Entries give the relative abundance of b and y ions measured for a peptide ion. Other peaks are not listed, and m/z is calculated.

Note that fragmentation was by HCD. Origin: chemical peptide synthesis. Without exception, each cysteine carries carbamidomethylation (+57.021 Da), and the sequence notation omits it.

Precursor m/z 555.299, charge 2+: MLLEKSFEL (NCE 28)
(132.102, 16.0)[y1] (245.132, 50.0)[b2] (261.145, 2.0)[y2]
(358.216, 7.0)[b3] (433.237, 4.0)[y7++] (487.258, 3.0)[b4]
(495.245, 1.0)[y4] (623.340, 16.0)[y5] (702.385, 3.0)[b6]
(752.383, 33.0)[y6] (849.454, 4.0)[b7] (865.467, 100.0)[y7]
(978.551, 33.0)[y8]

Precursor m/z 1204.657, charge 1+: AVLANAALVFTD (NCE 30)
(284.197, 27.0)[b3] (355.234, 25.0)[b4] (382.161, 17.0)[y3]
(469.277, 28.0)[b5] (540.314, 54.0)[b6] (594.313, 100.0)[y5]
(611.351, 59.0)[b7] (724.435, 47.0)[b8] (823.504, 17.0)[b9]

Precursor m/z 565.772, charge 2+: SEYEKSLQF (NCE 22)
(166.086, 47.0)[y1] (217.082, 87.0)[b2] (294.145, 13.0)[y2]
(380.145, 12.0)[b3] (419.203, 2.0)[b7++] (457.735, 24.0)[y7++]
(483.232, 33.0)[b8++] (494.261, 2.0)[y4] (509.188, 9.0)[b4]
(522.256, 2.0)[y8++] (622.356, 13.0)[y5] (637.283, 4.0)[b5]
(724.315, 3.0)[b6] (751.398, 25.0)[y6] (837.399, 20.0)[b7]
(914.462, 100.0)[y7] (965.457, 46.0)[b8]

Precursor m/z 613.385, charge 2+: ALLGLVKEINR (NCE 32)
(175.119, 9.0)[y1] (185.128, 47.0)[b2] (289.162, 5.0)[y2]
(298.213, 7.0)[b3] (330.195, 4.0)[y5++] (355.234, 32.0)[b4]
(379.730, 7.0)[y6++] (402.246, 13.0)[y3] (436.272, 9.0)[y7++]
(464.782, 54.0)[y8++] (468.318, 14.0)[b5] (521.324, 100.0)[y9++]
(531.289, 28.0)[y4] (567.386, 4.0)[b6] (577.866, 20.0)[y10++]
(659.383, 61.0)[y5] (758.452, 56.0)[y6] (824.524, 4.0)[b8]
(871.536, 14.0)[y7] (928.557, 59.0)[y8] (937.608, 1.0)[b9]
(1041.641, 27.0)[y9] (1051.651, 1.0)[b10]

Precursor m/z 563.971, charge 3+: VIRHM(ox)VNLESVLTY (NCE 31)
(182.081, 94.7)[y1] (213.160, 3.9)[b2] (283.129, 59.2)[y2]
(327.181, 5.3)[b5++] (369.261, 2.6)[b3] (376.715, 3.9)[b6++]
(433.737, 17.1)[b7++] (490.279, 21.1)[b8++] (506.320, 3.9)[b4]
(554.800, 50.0)[b9++] (598.316, 100.0)[b10++] (647.850, 23.7)[b11++]
(653.355, 2.6)[b5] (704.392, 10.5)[b12++] (752.424, 2.6)[b6]
(754.916, 3.9)[b13++] (866.466, 2.6)[b7] (979.551, 1.3)[b8]
(1108.593, 2.6)[b9] (1195.625, 2.6)[b10] (1294.694, 5.3)[b11]

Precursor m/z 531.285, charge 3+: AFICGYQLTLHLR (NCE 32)
(175.119, 19.0)[y1] (213.135, 2.0)[y3++] (219.113, 78.0)[b2]
(269.677, 3.0)[y4++] (288.203, 20.0)[y2] (320.200, 3.0)[y5++]
(332.197, 8.0)[b3] (376.742, 2.0)[y6++] (425.262, 42.0)[y3]
(440.772, 6.0)[y7++] (492.228, 1.0)[b4] (522.303, 9.0)[y8++]
(538.346, 35.0)[y4] (549.249, 2.0)[b5] (550.814, 33.0)[y9++]
(630.830, 100.0)[y10++] (639.394, 85.0)[y5] (687.372, 25.0)[y11++]
(712.312, 2.0)[b6] (752.478, 77.0)[y6] (760.906, 2.0)[y12++]
(840.371, 2.0)[b7] (880.536, 55.0)[y7] (1043.600, 14.0)[y8]
(1100.621, 45.0)[y9] (1260.652, 9.0)[y10]

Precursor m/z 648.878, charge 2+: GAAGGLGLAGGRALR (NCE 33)
(129.066, 18.4)[b2] (175.119, 100.0)[y1] (200.103, 11.2)[b3]
(257.124, 11.2)[b4] (288.203, 7.1)[y2] (314.146, 27.5)[b5]
(350.714, 8.2)[y7++] (359.240, 18.4)[y3] (407.256, 5.1)[y8++]
(427.230, 19.4)[b6] (435.767, 19.4)[y9++] (484.251, 14.3)[b7]
(492.309, 13.3)[y10++] (505.281, 3.1)[b13++] (515.341, 3.1)[y4]
(520.820, 15.3)[y11++] (549.331, 42.8)[y12++] (561.823, 3.1)[b14++]
(572.363, 4.1)[y5] (584.849, 52.1)[y13++] (597.336, 7.1)[b8]
(620.368, 15.3)[y14++] (629.384, 16.3)[y6] (668.373, 5.1)[b9]
(700.421, 26.5)[y7] (813.505, 10.2)[y8] (870.527, 42.8)[y9]
(938.517, 9.2)[b12] (983.611, 5.1)[y10] (1009.554, 8.2)[b13]
(1040.632, 6.1)[y11] (1122.638, 49.0)[b14]

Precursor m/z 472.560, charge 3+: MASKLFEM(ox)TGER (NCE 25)
(175.119, 4.0)[y1] (203.085, 13.0)[b2] (305.137, 1.0)[y5++]
(361.183, 9.0)[y3] (404.207, 2.0)[b7++] (462.231, 13.0)[y4]
(477.725, 1.0)[b8++] (499.734, 1.0)[y8++] (563.782, 9.0)[y9++]
(607.298, 69.0)[y10++] (609.266, 8.0)[y5] (642.816, 100.0)[y11++]
(678.364, 1.0)[b6] (738.309, 6.0)[y6] (807.407, 3.0)[b7]
(885.377, 15.0)[y7] (998.461, 13.0)[y8]

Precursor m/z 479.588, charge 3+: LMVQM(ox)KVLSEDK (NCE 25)
(147.113, 3.0)[y1] (245.132, 15.0)[b2] (262.140, 6.0)[y2]
(344.200, 2.0)[b3] (374.198, 1.0)[b6++] (409.735, 8.0)[y7++]
(423.732, 2.0)[b7++] (478.214, 8.0)[y4] (483.252, 3.0)[y8++]
(547.282, 9.0)[y9++] (588.312, 2.0)[b10++] (591.298, 11.0)[y5]
(596.816, 100.0)[y10++] (662.336, 48.0)[y11++] (690.367, 4.0)[y6]
(747.389, 1.0)[b6] (818.462, 2.0)[y7] (846.458, 2.0)[b7]
(965.497, 3.0)[y8]

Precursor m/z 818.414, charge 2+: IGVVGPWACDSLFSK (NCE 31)
(147.113, 15.0)[y1] (171.113, 39.0)[b2] (234.145, 31.0)[y2]
(270.181, 100.0)[b3] (369.250, 5.0)[b4] (381.213, 23.0)[y3]
(426.271, 6.0)[b5] (494.297, 4.0)[y4] (581.329, 29.0)[y5]
(605.782, 46.0)[y10++] (634.292, 14.0)[y11++] (683.827, 9.0)[y12++]
(696.356, 17.0)[y6] (761.872, 5.0)[y14++] (856.387, 49.0)[y7]
(927.424, 55.0)[y8] (1113.503, 23.0)[y9] (1210.556, 67.0)[y10]
(1267.578, 97.0)[y11] (1366.646, 18.0)[y12] (1522.736, 4.0)[y14]

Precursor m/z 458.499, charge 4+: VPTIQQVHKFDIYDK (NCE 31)
(147.113, 46.0)[y1] (197.128, 20.0)[b2] (262.140, 59.0)[y2]
(298.176, 2.0)[b3] (355.850, 4.0)[y8+++] (425.203, 65.0)[y3]
(464.742, 12.0)[y7++] (511.940, 18.0)[y12+++] (533.272, 69.0)[y8++]
(538.287, 41.0)[y4] (545.623, 15.0)[y13+++] (577.974, 100.0)[y14+++]
(582.806, 15.0)[y9++] (646.835, 13.0)[y10++] (653.314, 14.0)[y5]
(667.377, 14.0)[b6] (710.865, 57.0)[y11++] (767.407, 56.0)[y12++]
(800.383, 35.0)[y6] (817.930, 71.0)[y13++] (928.477, 32.0)[y7]
(1065.536, 20.0)[y8] (1164.605, 9.0)[y9]

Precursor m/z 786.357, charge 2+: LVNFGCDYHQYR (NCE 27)
(175.119, 29.0)[y1] (213.160, 28.0)[b2] (327.203, 38.0)[b3]
(338.182, 13.0)[y2] (466.241, 22.0)[y3] (474.271, 3.0)[b4]
(549.725, 13.0)[y8++] (603.300, 20.0)[y4] (623.259, 25.0)[y9++]
(680.280, 100.0)[y10++] (729.815, 25.0)[y11++] (766.363, 30.0)[y5]
(881.390, 15.0)[y6] (1041.421, 19.0)[y7] (1098.442, 71.0)[y8]
(1106.472, 4.0)[b9] (1234.531, 4.0)[b10] (1245.511, 31.0)[y9]
(1359.553, 43.0)[y10] (1397.594, 3.0)[b11]

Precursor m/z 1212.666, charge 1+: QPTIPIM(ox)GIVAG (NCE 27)
(226.119, 2.0)[b2] (327.166, 2.0)[b3] (440.250, 8.0)[b4]
(563.286, 3.0)[y6] (650.387, 6.0)[b6] (773.423, 100.0)[y8]
(797.423, 4.0)[b7] (854.444, 4.0)[b8] (886.507, 8.0)[y9]
(967.528, 10.0)[b9] (1066.597, 9.0)[b10] (1084.607, 3.0)[y11]
(1137.634, 8.0)[b11]

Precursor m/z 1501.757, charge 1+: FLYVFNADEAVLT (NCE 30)
(261.160, 56.0)[b2] (424.223, 100.0)[b3] (523.292, 47.0)[b4]
(670.360, 19.0)[b5] (784.403, 11.0)[b6] (855.440, 28.0)[b7]
(970.467, 13.0)[b8] (1099.510, 17.0)[b9] (1170.547, 20.0)[b10]